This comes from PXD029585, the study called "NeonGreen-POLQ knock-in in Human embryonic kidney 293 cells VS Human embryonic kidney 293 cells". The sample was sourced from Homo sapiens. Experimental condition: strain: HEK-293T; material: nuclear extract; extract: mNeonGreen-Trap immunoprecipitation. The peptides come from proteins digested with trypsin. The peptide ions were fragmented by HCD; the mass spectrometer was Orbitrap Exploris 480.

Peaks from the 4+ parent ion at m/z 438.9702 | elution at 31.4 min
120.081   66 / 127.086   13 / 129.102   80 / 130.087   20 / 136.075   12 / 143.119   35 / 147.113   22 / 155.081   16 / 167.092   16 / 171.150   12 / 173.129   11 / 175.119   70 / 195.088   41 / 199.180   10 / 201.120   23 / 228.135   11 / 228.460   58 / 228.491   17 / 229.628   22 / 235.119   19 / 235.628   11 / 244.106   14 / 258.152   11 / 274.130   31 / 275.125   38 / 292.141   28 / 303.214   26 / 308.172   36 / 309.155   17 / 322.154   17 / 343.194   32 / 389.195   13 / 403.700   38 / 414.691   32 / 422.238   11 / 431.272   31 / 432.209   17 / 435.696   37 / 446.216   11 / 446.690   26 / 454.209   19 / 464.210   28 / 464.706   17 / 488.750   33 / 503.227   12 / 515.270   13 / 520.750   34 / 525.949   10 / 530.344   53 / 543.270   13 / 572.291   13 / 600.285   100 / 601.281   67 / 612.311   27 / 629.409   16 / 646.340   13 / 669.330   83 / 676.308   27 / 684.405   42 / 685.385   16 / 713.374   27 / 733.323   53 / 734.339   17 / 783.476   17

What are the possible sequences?
GPHPPGGLLGHGPQEM(+15.99)R (0.99)

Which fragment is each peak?
600.285	b7
669.330	y6-CH4SO
175.119	y1
733.323	y6
403.700	y7-CH4SO^2
435.696	y7^2
308.172	LGH internal
520.750	y9^2
488.750	y9-CH4SO^2
274.130	b3-H2O
292.141	b3
464.210	y8^2
676.308	y5
612.311	y5-CH4SO
713.374	b8
322.154	y2
432.209	y8-CH4SO^2
309.155	PPGG internal
155.081	b2
543.270	b6
389.195	b4
127.086	a2
572.291	a7
515.270	a6
228.135	GGL internal
422.238	PPGGL internal

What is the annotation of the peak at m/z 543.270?
That's b6 at m/z 543.270, in other words the first 6 residues (GPHPPG), charge 1+.

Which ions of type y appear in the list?
y1, y2, y5, y6, y7, y8 and y9.

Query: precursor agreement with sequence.
The calculated m/z comes out at 438.9704, for an error of -0.5 ppm.

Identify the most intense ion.
The signal at m/z 600.285 is annotated b7: the first 7 residues (GPHPPGG), charge 1+.